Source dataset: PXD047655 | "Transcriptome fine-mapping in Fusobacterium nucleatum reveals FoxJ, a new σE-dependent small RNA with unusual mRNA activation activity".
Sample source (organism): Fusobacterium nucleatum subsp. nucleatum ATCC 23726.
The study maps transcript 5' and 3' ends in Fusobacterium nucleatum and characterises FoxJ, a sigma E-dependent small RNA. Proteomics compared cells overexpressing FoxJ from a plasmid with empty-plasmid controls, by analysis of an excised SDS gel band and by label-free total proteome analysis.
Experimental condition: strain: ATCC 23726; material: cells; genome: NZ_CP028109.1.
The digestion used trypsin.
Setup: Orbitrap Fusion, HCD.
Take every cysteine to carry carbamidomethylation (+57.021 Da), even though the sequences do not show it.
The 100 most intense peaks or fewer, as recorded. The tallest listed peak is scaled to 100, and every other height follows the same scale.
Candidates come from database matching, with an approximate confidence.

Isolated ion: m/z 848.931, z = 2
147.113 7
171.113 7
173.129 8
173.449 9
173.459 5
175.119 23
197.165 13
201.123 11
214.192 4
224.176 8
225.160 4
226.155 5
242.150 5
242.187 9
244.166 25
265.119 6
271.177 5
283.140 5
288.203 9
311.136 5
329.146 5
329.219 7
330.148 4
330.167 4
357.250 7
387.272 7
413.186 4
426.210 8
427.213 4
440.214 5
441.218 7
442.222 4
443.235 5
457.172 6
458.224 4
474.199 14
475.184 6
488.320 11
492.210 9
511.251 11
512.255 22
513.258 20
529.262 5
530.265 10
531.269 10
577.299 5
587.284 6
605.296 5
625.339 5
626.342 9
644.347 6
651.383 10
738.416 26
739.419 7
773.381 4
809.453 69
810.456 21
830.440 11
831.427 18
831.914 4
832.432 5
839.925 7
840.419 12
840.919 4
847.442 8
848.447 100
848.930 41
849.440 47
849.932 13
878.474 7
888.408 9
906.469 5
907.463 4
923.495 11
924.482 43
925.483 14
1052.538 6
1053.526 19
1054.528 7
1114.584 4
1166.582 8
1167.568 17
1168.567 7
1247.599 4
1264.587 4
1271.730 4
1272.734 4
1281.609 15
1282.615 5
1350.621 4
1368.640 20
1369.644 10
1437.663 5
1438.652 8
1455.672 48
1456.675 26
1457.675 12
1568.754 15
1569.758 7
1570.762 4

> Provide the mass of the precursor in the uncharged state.
Neutral mass = 2 × (m/z − 1.00728) = 1695.847 Da.

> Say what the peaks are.
173.129 [internal LS-CO], 175.119 [y1], 201.123 [internal LS], 214.192 [a2], 224.176 [b2-H2O], 225.160 [b2-NH3], 242.187 [b2], 265.119 [internal YT], 271.177 [y2-NH3], 288.203 [y2], 329.219 [b3], 387.272 [y3], 488.320 [y4], 651.383 [y5], 738.416 [y6], 739.419 [y6 isotope], 773.381 [b7], 809.453 [y7], 810.456 [y7 isotope], 839.925 [p-H2O 2+], 840.419 [p-NH3 2+], 840.919 [p-NH3 2+ isotope], 848.930 [p 2+], 888.408 [b8], 906.469 [y8-H2O], 924.482 [y8], 925.483 [y8 isotope], 1053.526 [y9], 1054.528 [y9 isotope], 1167.568 [y10], 1168.567 [y10 isotope], 1264.587 [y11-NH3], 1281.609 [y11], 1282.615 [y11 isotope], 1350.621 [y12-H2O], 1368.640 [y12], 1369.644 [y12 isotope], 1437.663 [y13-H2O], 1438.652 [y13-NH3], 1455.672 [y13], 1456.675 [y13 isotope], 1457.675 [y13 2nd isotope], 1568.754 [y14], 1569.758 [y14 isotope], 1570.762 [y14 2nd isotope]

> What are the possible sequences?
KLSSNNEN(+0.98)ASYTVLR
Assignment confidence: 0.99
Could also be: n/a

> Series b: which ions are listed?
b2, b3, b7 and b8.

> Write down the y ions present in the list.
y1, y2, y3, y4, y5, y6, y7, y8, y9, y10, y11, y12, y13 and y14.

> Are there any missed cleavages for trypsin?
1: after K1.